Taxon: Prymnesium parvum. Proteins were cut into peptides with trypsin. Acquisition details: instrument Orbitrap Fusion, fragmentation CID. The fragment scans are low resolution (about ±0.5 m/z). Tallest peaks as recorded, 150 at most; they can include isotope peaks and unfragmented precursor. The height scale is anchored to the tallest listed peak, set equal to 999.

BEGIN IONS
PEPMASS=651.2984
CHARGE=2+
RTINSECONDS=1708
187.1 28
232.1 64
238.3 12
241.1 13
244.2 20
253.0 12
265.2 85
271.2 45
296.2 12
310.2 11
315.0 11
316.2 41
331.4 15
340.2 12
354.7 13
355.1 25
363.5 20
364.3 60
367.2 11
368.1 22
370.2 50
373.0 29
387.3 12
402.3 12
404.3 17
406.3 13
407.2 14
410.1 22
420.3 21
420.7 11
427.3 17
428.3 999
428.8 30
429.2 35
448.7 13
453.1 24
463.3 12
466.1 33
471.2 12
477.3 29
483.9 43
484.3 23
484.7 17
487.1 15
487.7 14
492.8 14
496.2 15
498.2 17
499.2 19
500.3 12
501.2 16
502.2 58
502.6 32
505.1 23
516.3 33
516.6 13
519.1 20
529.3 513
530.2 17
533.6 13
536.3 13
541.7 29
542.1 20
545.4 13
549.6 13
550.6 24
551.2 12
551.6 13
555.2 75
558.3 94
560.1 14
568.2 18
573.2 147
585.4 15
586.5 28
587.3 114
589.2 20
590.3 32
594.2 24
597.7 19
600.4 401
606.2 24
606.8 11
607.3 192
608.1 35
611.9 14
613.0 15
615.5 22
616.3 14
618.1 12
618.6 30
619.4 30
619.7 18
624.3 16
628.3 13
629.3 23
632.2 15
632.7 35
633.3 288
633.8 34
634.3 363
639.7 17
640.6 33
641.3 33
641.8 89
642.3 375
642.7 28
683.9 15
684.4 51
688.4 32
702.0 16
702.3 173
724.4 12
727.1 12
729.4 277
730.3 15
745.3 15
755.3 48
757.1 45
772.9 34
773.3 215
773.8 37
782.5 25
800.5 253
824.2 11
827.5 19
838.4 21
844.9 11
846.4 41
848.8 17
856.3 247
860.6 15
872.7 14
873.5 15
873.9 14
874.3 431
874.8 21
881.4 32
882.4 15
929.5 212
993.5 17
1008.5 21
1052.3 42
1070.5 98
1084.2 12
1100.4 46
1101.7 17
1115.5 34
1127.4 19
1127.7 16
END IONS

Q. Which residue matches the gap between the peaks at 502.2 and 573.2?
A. Spacing 71.0 -> alanine (A), residue mass 71.0.

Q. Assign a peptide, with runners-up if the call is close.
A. {"GEGEEAEATPVGR": "99%"}

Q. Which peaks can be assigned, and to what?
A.
| m/z | ion |
|---|---|
| 232.1 | y2 |
| 428.3 | y4 |
| 529.3 | y5 |
| 600.4 | y6 |
| 729.4 | y7 |
| 800.5 | y8 |
| 929.5 | y9 |
| 1115.5 | y11 |
| 558.3 | y11^2+ |
| 187.1 | b2 |
| 244.2 | b3 |
| 502.2 | b5 |
| 573.2 | b6 |
| 702.3 | b7 |
| 773.3 | b8 |
| 874.3 | b9 |
| 1070.5 | b11 |
| 355.1 | b4-H2O |
| 555.2 | b6-H2O |
| 755.3 | b8-H2O |
| 856.3 | b9-H2O |
| 846.4 | a9 |
| 642.3 | precursor-H2O^2+ |
| 530.2 | y5 M+1 |
| 730.3 | y7 M+1 |

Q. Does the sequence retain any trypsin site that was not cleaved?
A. No site was missed.

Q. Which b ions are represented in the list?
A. b2, b3, b5, b6, b7, b8, b9 and b11.

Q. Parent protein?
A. Telomeric repeat-binding factor 2-interacting protein 1 (AB1Y20_004178, A0AB34J9H6), residues 232 to 244.

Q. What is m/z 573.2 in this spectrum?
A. What appears at m/z 573.2 is b6, namely the first 6 residues (GEGEEA), charge 1+.